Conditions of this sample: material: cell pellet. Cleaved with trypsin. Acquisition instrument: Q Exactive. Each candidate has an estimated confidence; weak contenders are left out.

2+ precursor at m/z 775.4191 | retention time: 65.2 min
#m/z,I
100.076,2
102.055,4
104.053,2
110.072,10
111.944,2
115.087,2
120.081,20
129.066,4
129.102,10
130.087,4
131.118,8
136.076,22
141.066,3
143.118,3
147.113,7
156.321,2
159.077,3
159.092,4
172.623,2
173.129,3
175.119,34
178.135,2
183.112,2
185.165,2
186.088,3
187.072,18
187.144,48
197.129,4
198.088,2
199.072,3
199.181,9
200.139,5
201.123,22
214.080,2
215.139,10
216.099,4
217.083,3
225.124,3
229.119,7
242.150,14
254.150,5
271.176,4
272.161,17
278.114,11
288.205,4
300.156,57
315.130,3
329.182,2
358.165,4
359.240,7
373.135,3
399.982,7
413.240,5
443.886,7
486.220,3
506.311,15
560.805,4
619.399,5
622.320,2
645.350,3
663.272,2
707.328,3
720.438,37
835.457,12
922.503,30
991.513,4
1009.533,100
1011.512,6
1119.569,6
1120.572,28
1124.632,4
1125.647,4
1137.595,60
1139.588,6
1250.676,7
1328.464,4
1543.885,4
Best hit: ADILQSSDTIFAIR (near certain, 99%)
Modified residues: none | Calculated mass: 1548.8148 Da | Precursor mass error: +5.7 ppm | Measured neutral mass: 1548.824 Da | Residues the ladder does not order: A1-D2, S7-D8
Assignments:
120.08 immonium F
159.08 a2
175.12 y1
187.07 b2
187.14 int TI-CO
197.13 int TI-H2O
198.09 int QS-H2O
199.07 int DT-H2O
201.12 int DI-CO
215.14 int TI
216.10 int QS
217.08 int DT
229.12 int DI
242.15 int LQ
271.18 y2-NH3
272.16 a3
288.21 y2
300.16 b3
329.18 int LQS
359.24 y3
413.24 b4
506.31 y4
619.40 y5
720.44 y6
922.50 y8
991.51 y9-H2O
1009.53 y9
1119.57 y10-H2O
1120.57 y10-NH3
1137.60 y10
1250.68 y11